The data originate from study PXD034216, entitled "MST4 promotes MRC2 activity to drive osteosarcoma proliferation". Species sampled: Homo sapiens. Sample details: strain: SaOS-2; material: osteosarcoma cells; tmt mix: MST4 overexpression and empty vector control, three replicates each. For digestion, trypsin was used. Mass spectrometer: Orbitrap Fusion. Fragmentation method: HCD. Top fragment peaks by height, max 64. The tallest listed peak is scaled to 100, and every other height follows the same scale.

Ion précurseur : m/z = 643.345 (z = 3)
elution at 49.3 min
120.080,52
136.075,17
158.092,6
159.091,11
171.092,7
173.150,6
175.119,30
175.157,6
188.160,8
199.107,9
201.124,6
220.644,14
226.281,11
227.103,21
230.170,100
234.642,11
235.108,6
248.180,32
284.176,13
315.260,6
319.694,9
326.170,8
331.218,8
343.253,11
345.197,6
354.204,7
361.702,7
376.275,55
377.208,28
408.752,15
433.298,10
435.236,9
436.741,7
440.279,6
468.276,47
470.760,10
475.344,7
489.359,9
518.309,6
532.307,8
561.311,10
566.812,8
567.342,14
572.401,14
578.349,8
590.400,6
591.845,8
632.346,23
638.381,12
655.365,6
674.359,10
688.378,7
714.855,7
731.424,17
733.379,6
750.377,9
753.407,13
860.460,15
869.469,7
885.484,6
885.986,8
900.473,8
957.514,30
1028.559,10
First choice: [TMT6plex]-THVADFAPEVAWVTR
How sure: very strong, 99%
Modified residues: a TMT 6/10/11-plex tag on the N-terminus
Calculated monoisotopic mass: 1927.0155 Da
Explained intensity: 57%
Bonds covered: 12 of 14
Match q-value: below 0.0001
Protein: Bifunctional glutamate/proline--tRNA ligase (EPRS1, P07814)
Position in protein: 1092-1106
Protein's organism: Homo sapiens
Precursor neutral mass: 1927.013 Da
Order taken from the database: W12-T14
Matched peaks: 120.080 (imm F) | 158.092 (y1-NH3) | 159.091 (imm W) | 175.119 (y1) | 199.107 (int. PE-CO) | 201.124 (int. VT) | 227.103 (int. PE) | 230.170 (whole tag) | 234.642 (b2++) | 284.176 (b3++) | 319.694 (b4++) | 326.170 (int. PEV) | 331.218 (b1) | 377.208 (b5++) | 440.279 (a2) | 468.276 (b2) | 561.311 (y4) | 567.342 (b3) | 632.346 (y5) | 638.381 (b4) | 731.424 (y6) | 753.407 (b5) | 860.460 (y7) | 900.473 (b6) | 957.514 (y8) | 1028.559 (y9)